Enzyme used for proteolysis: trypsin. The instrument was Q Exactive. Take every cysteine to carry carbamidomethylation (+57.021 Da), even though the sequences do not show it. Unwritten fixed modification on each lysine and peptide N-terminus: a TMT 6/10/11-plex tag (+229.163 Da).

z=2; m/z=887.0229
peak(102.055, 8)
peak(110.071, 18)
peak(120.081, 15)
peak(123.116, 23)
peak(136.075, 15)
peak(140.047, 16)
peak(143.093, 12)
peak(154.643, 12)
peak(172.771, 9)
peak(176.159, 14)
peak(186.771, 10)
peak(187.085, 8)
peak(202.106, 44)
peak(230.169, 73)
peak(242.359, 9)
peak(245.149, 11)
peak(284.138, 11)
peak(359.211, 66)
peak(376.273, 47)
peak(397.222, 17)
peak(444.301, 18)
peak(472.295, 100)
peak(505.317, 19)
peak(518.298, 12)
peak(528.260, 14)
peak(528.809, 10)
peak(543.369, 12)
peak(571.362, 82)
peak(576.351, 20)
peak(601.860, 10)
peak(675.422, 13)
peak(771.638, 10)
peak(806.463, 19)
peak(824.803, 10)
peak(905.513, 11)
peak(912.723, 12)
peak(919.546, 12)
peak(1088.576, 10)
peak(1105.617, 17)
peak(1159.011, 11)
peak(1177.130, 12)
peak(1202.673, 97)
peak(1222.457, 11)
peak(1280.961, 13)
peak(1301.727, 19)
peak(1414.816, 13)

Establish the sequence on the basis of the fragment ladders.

Precursor m/z = 887.0229, charge = 2+, neutral mass = 1772.031 Da.

y series, read from the C-terminus, beginning at water plus a proton (19.018):
y1 376.273: +357.255 = K(+229.16)
y2 505.317: +129.044 = E
y3 576.351: +71.034 = A
y4 675.422: +99.071 = V
y5 806.463: +131.041 = M
y6 919.546: +113.083 = L/I
y7 1105.617: +186.071 = W
y8 1202.673: +97.056 = P
y9 1301.727: +99.054 = V
y10 1414.816: +113.089 = L/I
Last y ion to MH+: 358.22 = E with the terminal +229.16

In the b series, reading runs from the N-terminus and begins at a proton (1.007):
b1 359.211: +358.204 = E with the terminal +229.16
b2 472.295: +113.084 = L/I
b3 571.362: +99.067 = V

The match is EIVPWLMVAEK (calculated mass 1772.031 Da). The masses do not tell L from I, so that choice is not read from the ladders.

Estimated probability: 0.99
Assigned peaks:
102.06: imm E
230.17: tag ion
284.14: internal-PW
359.21: b1
376.27: y1
397.22: internal-PWL
444.30: a2
472.30: b2
505.32: y2
528.26: internal-PWLM
543.37: a3
571.36: b3
576.35: y3
675.42: y4
806.46: y5
919.55: y6
1088.58: y7-NH3
1105.62: y7
1202.67: y8
1301.73: y9
1414.82: y10